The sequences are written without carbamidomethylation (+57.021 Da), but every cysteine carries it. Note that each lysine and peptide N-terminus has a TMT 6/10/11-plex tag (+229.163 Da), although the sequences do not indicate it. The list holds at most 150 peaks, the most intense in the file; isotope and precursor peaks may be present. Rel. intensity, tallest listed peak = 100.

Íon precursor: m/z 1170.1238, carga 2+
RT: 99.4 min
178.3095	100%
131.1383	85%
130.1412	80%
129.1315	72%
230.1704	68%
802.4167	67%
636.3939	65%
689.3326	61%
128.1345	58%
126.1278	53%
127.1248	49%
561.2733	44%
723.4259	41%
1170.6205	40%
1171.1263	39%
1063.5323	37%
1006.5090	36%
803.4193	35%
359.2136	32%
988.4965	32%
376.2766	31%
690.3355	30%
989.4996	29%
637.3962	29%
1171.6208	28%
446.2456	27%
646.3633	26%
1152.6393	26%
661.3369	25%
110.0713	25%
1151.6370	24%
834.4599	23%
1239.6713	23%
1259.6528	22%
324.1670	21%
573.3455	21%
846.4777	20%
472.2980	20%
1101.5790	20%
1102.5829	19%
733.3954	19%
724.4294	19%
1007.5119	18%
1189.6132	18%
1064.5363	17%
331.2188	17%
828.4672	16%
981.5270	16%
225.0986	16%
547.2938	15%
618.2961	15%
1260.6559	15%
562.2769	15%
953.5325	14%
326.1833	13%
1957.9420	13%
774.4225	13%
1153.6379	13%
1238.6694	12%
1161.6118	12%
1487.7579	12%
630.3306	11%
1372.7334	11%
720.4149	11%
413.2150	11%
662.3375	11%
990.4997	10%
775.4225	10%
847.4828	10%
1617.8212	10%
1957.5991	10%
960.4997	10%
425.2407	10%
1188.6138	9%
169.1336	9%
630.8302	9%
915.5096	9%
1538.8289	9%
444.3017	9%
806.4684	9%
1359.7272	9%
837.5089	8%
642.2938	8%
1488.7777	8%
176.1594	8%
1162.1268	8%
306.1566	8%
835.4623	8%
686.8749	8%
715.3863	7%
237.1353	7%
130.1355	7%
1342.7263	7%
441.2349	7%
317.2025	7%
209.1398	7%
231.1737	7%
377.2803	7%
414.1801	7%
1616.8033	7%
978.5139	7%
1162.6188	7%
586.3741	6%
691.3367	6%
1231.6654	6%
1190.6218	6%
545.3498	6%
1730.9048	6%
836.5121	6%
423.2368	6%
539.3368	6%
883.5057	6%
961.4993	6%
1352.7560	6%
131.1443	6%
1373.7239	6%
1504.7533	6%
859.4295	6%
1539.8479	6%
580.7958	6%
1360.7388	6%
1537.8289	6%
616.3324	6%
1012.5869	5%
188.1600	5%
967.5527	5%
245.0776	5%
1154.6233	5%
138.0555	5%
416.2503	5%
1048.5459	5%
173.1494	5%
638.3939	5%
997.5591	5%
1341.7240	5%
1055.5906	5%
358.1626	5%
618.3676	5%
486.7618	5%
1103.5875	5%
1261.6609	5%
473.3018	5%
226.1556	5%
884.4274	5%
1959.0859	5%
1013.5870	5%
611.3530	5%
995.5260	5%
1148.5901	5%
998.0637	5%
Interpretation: SEDGAIWLSPSMLSPYK, secure
PTMs: only the fixed ones
Formula: C101[13C]8H169N21[15N]2O31S
Calculated mass: 2338.2285 Da
Error: +2.0 ppm
Intensity explained: 52%
Bond coverage: 15 of 16
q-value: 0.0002
Neutral mass: 2338.233 Da
Labelled peaks:
reporter	126.1278
reporter	127.1248
reporter	128.1345
reporter	129.1315
reporter	130.1355
reporter	130.1412
reporter	131.1383
reporter	131.1443
whole tag	230.1704
whole tag+i	231.1737
b1	317.2025
y1	376.2766
y1+i	377.2803
b2	446.2456
y2	539.3368
b3	561.2733
b3+i	562.2769
b4	618.2961
y3	636.3939
y3+i	637.3962
y3+2i	638.3939
a5	661.3369
a5+i	662.3375
b5	689.3326
b5+i	690.3355
b5+2i	691.3367
y4	723.4259
y4+i	724.4294
a6	774.4225
a6+i	775.4225
b6	802.4167
b6+i	803.4193
y5	836.5121
a7	960.4997
a7+i	961.4993
y6	967.5527
b7	988.4965
b7+i	989.4996
b7+2i	990.4997
b8	1101.5790
b8+i	1102.5829
b8+2i	1103.5875
y8	1151.6370
y8+i	1152.6393
y8+2i	1153.6379
parent-17^2	1161.6118
b9	1188.6138
y9	1238.6694
y11	1537.8289
y11+i	1538.8289
Likely also present: TDTVSLCGPVIDEIVVSHVA [z=2] - y3 326.1833, y4 413.2150, b3 547.2938, y6 611.3530, b4 646.3633, b5 733.3954, b6 846.4777, b7 1006.5090, b8 1063.5323, b10 1259.6528, b11 1372.7334, b12 1487.7579, b13 1616.8033

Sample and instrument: The biological material was derived from Arabidopsis thaliana. Peptides were generated by digestion with trypsin. The fragmentation method was HCD, and the measurements were made on Orbitrap Fusion Lumos.